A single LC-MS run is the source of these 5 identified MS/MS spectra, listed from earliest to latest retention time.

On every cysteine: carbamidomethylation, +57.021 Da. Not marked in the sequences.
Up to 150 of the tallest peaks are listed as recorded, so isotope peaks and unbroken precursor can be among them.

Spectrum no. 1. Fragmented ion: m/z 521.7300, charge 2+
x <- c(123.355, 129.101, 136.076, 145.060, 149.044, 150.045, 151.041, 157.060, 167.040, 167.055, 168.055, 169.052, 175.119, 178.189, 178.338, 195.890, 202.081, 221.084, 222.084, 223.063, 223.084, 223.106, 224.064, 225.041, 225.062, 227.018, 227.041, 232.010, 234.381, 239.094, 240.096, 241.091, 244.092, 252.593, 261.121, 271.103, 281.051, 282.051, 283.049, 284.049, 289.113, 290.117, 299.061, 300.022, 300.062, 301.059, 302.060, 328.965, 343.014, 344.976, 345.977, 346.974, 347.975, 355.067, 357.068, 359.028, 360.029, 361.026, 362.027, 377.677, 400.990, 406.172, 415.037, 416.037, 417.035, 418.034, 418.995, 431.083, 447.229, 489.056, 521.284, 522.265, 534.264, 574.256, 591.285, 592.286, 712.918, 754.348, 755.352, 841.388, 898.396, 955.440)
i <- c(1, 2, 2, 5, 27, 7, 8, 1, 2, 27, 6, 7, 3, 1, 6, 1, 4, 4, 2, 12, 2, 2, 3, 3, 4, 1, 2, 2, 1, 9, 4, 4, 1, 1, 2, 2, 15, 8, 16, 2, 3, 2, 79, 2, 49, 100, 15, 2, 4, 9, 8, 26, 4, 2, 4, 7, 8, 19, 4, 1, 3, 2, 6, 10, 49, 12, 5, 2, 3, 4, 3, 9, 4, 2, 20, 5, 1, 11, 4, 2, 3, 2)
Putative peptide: SGGSYGSGSQR, probability 90%
PTMs: none; Theoretical neutral mass: 1041.4476 Da; Neutral mass: 1041.445 Da; Order not shown by the fragments: G8-Q10
Peak annotations: 136.08 (Imm-Y), 145.06 (b2), 175.12 (y1), 202.08 (b3), 261.12 (a4), 271.10 (b4-H2O), 289.11 (b4), 377.68 (y7(2+)), 447.23 (y4), 534.26 (y5), 574.26 (y6-NH3), 591.29 (y6), 592.29 (y6+i), 754.35 (y7), 755.35 (y7+i), 841.39 (y8), 898.40 (y9), 955.44 (y10)

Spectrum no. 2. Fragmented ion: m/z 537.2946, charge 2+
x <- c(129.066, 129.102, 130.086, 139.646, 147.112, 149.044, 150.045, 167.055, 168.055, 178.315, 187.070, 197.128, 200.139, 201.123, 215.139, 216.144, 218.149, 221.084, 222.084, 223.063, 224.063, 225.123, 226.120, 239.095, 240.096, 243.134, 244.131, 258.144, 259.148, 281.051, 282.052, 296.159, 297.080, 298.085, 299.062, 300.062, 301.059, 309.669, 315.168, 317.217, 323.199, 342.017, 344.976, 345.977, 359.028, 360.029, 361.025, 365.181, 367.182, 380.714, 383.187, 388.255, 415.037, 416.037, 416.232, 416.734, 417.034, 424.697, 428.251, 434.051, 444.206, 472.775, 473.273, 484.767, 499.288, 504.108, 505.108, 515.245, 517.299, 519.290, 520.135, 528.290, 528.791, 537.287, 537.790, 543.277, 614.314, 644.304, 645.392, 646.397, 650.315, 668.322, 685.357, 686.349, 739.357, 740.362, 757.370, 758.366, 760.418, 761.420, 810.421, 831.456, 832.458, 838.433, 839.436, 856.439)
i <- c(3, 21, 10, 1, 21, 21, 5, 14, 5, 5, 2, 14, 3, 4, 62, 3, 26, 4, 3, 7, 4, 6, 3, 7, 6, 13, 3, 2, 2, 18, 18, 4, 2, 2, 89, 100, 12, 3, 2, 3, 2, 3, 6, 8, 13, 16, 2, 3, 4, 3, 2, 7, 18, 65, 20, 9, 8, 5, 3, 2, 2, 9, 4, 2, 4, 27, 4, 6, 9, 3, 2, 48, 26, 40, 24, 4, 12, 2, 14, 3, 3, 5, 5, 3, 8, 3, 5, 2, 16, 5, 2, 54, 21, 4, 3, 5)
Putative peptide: EIADKEAVAK, probability 99%
PTMs: none; Theoretical neutral mass: 1072.5764 Da; Neutral mass: 1072.575 Da; Order not shown by the fragments: none
Peak annotations: 129.10 (y1-H2O), 130.09 (y1-NH3), 147.11 (y1), 200.14 (y2-H2O), 201.12 (y2-NH3), 215.14 (a2), 216.14 (a2+i), 218.15 (y2), 225.12 (b2-H2O), 243.13 (b2), 296.16 (b3-H2O), 315.17 (internal ADK), 317.22 (y3), 323.20 (y6(2+)), 380.71 (y7(2+)), 388.26 (y4), 416.23 (y8(2+)), 416.73 (y8(2+)+i), 428.25 (internal IADK), 444.21 (internal ADKE), 472.78 (y9(2+)), 473.27 (y9(2+)+i), 499.29 (y5-H2O), 517.30 (y5), 528.29 (precursor-H2O(2+)), 528.79 (precursor-H2O(2+)+i), 645.39 (y6), 646.40 (y6+i), 668.32 (b6-H2O), 739.36 (b7-H2O), 740.36 (b7-H2O+i), 757.37 (b7), 758.37 (b7+i), 760.42 (y7), 761.42 (y7+i), 831.46 (y8), 832.46 (y8+i), 838.43 (b8-H2O), 839.44 (b8-H2O+i), 856.44 (b8)

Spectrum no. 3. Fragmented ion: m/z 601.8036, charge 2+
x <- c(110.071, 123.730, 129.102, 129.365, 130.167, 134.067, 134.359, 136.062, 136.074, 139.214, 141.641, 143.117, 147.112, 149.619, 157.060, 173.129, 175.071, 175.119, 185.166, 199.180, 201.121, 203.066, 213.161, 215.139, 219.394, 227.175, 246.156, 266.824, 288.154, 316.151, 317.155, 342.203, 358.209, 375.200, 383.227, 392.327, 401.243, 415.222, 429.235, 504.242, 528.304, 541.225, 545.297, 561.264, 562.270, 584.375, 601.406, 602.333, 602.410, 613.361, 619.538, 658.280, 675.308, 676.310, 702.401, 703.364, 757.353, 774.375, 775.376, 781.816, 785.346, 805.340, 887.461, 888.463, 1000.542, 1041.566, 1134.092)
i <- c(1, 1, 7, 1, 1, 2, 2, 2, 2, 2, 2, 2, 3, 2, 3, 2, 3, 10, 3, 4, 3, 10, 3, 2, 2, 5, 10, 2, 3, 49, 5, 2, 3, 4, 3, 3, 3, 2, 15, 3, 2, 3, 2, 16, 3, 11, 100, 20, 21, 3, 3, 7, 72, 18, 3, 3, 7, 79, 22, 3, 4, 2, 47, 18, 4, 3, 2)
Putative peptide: SDILVNGEEAR, probability 99%
PTMs: none; Theoretical neutral mass: 1201.5939 Da; Neutral mass: 1201.593 Da; Order not shown by the fragments: S1-D2
Peak annotations: 175.07 (a2), 175.12 (y1), 185.17 (internal LV-CO), 199.18 (internal IL-CO), 203.07 (b2), 213.16 (internal LV), 227.18 (internal IL), 246.16 (y2), 288.15 (a3), 316.15 (b3), 317.16 (b3+i), 342.20 (internal DIL), 375.20 (y3), 401.24 (a4), 429.24 (b4), 504.24 (y4), 528.30 (b5), 561.26 (y5), 562.27 (y5+i), 658.28 (y6-NH3), 675.31 (y6), 676.31 (y6+i), 757.35 (y7-NH3), 774.38 (y7), 775.38 (y7+i), 887.46 (y8), 888.46 (y8+i), 1000.54 (y9)

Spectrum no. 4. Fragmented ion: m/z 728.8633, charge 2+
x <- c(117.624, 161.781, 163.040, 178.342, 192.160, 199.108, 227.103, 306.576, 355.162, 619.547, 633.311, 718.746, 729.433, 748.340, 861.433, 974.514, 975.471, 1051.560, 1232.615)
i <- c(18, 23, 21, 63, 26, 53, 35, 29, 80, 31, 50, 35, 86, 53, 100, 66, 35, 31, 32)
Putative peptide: GAPEQILDLCNAR, probability 90%
PTMs: only the fixed ones; Theoretical neutral mass: 1455.7140 Da; Neutral mass: 1455.712 Da; Order not shown by the fragments: G1-E4, L9-R13
Peak annotations: 199.11 (internal PE-CO), 227.10 (internal PE), 355.16 (b4), 633.31 (y5), 748.34 (y6), 861.43 (y7), 974.51 (y8)

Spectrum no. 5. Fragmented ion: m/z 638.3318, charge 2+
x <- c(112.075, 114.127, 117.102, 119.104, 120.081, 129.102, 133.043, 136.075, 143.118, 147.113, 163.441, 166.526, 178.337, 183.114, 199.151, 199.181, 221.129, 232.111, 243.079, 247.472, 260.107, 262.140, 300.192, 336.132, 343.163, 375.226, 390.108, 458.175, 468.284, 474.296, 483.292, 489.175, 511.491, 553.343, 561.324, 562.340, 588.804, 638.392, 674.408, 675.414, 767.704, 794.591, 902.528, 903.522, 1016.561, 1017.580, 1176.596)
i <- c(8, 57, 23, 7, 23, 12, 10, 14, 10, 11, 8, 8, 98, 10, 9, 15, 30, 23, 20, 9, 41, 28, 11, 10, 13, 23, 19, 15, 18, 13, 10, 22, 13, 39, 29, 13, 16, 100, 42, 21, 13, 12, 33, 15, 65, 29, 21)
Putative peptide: VCNDILSVIDK, probability 99%
PTMs: only the fixed ones; Theoretical neutral mass: 1274.6540 Da; Neutral mass: 1274.649 Da; Order not shown by the fragments: none
Peak annotations: 129.10 (y1-H2O), 133.04 (Imm-C(cam)), 147.11 (y1), 232.11 (a2), 260.11 (b2), 262.14 (y2), 300.19 (internal LSV), 343.16 (internal NDI), 375.23 (y3), 390.11 (internal CND), 474.30 (y4), 489.18 (b4), 561.32 (y5), 588.80 (y10(2+)), 674.41 (y6), 675.41 (y6+i), 902.53 (y8), 1016.56 (y9), 1176.60 (y10)

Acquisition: The sample is from Arabidopsis thaliana. Anti-FLAG immunoprecipitation; reduction with DTT, acrylamide alkylation, FASP trypsin digestion; nanoLC (EASY-nLC 1200, C18) coupled to Orbitrap Fusion Lumos, HCD data-dependent MS/MS; Proteome Discoverer/Mascot search with lysine ubiquitination. Peptides were produced with trypsin as the protease. Instrument used: Orbitrap Fusion Lumos. Fragmentation used: HCD.